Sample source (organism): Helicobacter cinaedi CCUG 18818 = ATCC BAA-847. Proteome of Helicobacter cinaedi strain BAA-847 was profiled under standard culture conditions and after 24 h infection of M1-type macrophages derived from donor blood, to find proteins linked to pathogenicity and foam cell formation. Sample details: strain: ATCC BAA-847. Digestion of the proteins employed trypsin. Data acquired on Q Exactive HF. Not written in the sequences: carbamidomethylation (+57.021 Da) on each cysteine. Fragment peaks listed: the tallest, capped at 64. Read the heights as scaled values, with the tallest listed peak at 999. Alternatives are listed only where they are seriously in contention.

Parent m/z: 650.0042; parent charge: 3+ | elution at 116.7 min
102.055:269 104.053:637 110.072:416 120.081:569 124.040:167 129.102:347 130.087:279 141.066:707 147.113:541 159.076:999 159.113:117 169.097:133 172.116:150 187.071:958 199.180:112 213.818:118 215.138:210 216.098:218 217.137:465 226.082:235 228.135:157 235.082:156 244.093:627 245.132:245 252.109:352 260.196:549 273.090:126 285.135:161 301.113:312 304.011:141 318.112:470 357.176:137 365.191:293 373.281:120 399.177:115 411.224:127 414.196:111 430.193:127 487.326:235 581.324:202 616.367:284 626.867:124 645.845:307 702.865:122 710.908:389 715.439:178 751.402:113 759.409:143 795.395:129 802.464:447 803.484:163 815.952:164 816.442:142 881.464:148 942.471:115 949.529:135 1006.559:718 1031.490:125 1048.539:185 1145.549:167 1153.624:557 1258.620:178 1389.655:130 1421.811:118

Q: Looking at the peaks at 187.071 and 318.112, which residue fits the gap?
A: The residue mass of methionine (M) is 131.040, which matches the gap of 131.041.

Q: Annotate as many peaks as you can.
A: 147.113: y1; 260.196: y2; 373.281: y3; 487.326: y4; 616.367: y5; 715.439: y6; 802.464: y7; 949.529: y8; 1006.559: y9; 1153.624: y10; 645.845: y11++; 702.865: y12++; 759.409: y13++; 815.952: y14++; 881.464: y15++; 187.071: b2; 318.112: b3; 129.102: y1-H2O; 130.087: y1-NH3; 159.076: a2; 216.098: int EN-CO; 217.137: int ML-CO; 226.082: int EN-H2O; 228.135: int LN; 244.093: int EN; 245.132: int ML; 252.109: int NH; 285.135: int HF; 357.176: int ENI; 365.191: int LNH; 399.177: int NHF; 430.193: int SVEN; 102.055: immonium E; 104.053: immonium M; 110.072: immonium H; 120.081: immonium F

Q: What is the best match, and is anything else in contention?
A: {"GEMLLNHFGFSVENILK": "99%"}